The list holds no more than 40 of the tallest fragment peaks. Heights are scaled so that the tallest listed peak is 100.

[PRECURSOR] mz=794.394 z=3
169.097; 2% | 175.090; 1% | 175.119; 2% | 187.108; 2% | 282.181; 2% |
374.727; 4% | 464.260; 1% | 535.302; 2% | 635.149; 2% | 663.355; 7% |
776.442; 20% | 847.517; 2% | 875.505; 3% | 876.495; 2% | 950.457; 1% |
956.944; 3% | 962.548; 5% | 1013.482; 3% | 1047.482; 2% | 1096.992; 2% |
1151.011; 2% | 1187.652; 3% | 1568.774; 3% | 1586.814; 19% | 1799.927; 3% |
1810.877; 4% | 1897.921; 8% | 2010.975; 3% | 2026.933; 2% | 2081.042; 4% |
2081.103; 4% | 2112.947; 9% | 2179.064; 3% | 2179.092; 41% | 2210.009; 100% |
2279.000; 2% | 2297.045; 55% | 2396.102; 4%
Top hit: MAPALSGANLTS(+79.97)PRVPLSAYER (45%); alternatively MAPALSGANLT(+79.97)SPRVPLSAYER (10%); alternatively something unlisted (45%)
The site of the modification is ambiguous.
Observed mass: 2380.160 Da
Matched peaks, assuming the first:
m/z 175.12: y1 +R
m/z 1187.65: y10
m/z 1568.77: y13 +LTS(+79.97)
m/z 1810.88: y16 +GAN
m/z 1897.92: y17 +S
m/z 2010.98: y18 +L
m/z 2179.09: y20 +PA
m/z 1799.93: y17-H3PO4
m/z 2081.10: y20-H3PO4
m/z 175.09: a2
m/z 282.18: int(PAL)

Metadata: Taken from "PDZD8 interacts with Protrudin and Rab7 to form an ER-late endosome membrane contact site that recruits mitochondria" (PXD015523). The specimen is from Homo sapiens. Sample details: strain: HCT116; material: cells; treatment: DSP crosslinking; extract: immunoprecipitation, on-bead tryptic digest. Proteolytic enzyme: trypsin. Data were collected on Q Exactive Plus. Fragment peaks have been charge-reduced to 1+ wherever their charge could be determined.